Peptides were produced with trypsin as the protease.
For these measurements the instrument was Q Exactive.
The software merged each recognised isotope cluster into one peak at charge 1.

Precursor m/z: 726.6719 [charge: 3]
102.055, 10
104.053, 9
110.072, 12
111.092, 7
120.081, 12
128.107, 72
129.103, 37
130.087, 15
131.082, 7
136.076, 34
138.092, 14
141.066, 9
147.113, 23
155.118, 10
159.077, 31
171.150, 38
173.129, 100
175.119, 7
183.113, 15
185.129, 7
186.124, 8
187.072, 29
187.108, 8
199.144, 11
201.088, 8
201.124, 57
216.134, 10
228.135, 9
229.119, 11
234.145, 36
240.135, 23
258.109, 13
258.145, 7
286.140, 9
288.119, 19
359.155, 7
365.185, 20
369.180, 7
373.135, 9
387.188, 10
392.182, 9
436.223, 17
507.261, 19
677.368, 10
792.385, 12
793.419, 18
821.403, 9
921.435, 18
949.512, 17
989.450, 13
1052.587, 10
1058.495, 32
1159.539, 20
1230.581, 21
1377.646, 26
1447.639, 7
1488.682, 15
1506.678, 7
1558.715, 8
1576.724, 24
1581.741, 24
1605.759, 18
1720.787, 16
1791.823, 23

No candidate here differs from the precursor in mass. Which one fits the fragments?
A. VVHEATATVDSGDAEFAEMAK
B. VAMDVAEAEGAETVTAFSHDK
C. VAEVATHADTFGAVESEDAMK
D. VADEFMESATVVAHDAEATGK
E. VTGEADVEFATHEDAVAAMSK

Answer: E
Matched b and y ions by option: 2 for A, 1 for B, 1 for C, 2 for D and 19 for E.

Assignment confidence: high
Peaks accounted for:
102.055: immonium E
104.053: immonium M
110.072: immonium H
120.081: immonium F
129.103: y1-H2O
130.087: y1-NH3
131.082: internal TG-CO
141.066: internal TG-H2O
147.113: y1
159.077: internal TG
173.129: a2
183.113: b2-H2O
187.072: internal GE
201.088: internal EA
201.124: b2
216.134: y2-H2O
229.119: internal VE
234.145: y2
240.135: b3-H2O
258.109: internal GEA
258.145: b3
286.140: internal ADV
288.119: internal TGE
359.155: internal TGEA
365.185: y3
369.180: b4-H2O
373.135: internal GEAD
387.188: b4
436.223: y4
507.261: y5
677.368: y7
921.435: y9
989.450: y19^2+
1058.495: y10
1159.539: y11
1230.581: y12
1377.646: y13
1488.682: y14-H2O
1506.678: y14
1605.759: y15
1720.787: y16
1791.823: y17